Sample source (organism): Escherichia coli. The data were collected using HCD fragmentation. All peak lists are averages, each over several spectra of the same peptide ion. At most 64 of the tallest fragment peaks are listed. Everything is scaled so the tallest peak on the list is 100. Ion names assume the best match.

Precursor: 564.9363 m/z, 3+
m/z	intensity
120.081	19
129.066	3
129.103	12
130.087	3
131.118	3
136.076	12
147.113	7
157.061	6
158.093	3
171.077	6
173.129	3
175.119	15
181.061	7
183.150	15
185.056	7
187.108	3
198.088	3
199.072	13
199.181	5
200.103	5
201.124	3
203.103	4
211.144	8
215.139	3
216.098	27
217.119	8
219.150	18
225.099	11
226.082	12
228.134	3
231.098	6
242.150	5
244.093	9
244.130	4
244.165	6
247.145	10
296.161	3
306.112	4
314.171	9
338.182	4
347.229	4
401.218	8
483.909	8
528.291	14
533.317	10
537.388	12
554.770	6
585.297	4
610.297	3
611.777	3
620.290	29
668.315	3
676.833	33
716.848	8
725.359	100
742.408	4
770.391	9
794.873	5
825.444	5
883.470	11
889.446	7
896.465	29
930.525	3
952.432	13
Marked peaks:
- immonium Y, 136.076
- y1-17, 158.093
- y1, 175.119
- internal-PL-28, 183.150
- internal-PL, 211.144
- a2, 216.098
- b2-18, 226.082
- b2, 244.093
- y12^3+, 483.909
- y9^2+, 554.770
- y5, 610.297
- y10-17^2+, 611.777
- y10^2+, 620.290
- y11-17^2+, 668.315
- y11^2+, 676.833
- y12-17^2+, 716.848
- y12^2+, 725.359
- y8, 952.432
Interpretation: NEPLMRPMNSNYAR [0.99]
Mods: none | Share of listed intensity explained: 48% | Order not fixed by the main ion series: N1-E2, P7-N9, S10-A13